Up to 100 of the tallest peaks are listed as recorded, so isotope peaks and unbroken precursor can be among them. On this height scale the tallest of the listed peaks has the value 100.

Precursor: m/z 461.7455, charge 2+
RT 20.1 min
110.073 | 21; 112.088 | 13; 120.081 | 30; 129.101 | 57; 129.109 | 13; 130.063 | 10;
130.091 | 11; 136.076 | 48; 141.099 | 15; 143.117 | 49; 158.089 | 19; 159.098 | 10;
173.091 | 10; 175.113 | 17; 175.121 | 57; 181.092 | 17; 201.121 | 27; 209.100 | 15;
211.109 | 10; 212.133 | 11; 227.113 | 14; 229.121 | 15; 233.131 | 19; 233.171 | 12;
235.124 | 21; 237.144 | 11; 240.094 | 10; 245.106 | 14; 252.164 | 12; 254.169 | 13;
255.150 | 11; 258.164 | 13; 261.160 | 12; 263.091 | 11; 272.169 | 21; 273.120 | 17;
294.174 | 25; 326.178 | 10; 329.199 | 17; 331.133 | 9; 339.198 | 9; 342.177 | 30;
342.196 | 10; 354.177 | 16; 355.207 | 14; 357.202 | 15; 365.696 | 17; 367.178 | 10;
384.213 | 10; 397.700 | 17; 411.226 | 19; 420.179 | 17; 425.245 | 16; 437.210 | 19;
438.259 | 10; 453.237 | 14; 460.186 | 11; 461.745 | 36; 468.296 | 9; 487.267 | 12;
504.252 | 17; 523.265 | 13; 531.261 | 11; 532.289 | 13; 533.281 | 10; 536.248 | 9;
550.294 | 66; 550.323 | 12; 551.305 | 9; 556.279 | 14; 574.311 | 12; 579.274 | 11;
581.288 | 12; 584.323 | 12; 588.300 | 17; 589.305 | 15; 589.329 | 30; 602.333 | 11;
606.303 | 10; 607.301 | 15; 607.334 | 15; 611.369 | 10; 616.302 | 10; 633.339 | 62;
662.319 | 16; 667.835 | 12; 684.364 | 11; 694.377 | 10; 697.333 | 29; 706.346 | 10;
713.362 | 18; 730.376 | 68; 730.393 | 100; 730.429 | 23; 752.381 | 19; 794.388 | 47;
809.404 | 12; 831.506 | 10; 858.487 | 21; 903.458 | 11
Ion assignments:
112.088	imm(R-NH3)
120.081	imm(F)
175.121	y1
235.124	b4-NH3^2
273.120	y2-NH3
365.696	y6-CH4SO^2
397.700	y6^2
437.210	y3
453.237	precursor-NH3^2
461.745	precursor^2
532.289	y4-H2O
533.281	y4-NH3
550.294	y4
633.339	b5
697.333	y5
794.388	y6
Call: KPM[+15.9949]LFDR
Certainty: 99%
Other candidates: nothing close
Modified residues: oxidation on M3; Elemental formula: C41H67N11O11S; Precursor mass error: +2.4 ppm; Bonds covered: 6 of 6; Observed mass: 921.476 Da; Order not shown by the fragments: none

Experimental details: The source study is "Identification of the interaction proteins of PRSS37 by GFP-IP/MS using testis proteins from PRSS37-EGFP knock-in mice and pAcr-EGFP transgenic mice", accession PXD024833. The sample was sourced from Mus musculus. The sample: material: testis; genotype: PRSS37-EGFP knock-in heterozygous; extract: anti-GFP immunoprecipitation. enzyme=trypsin. The mass spectrometer was TripleTOF 5600.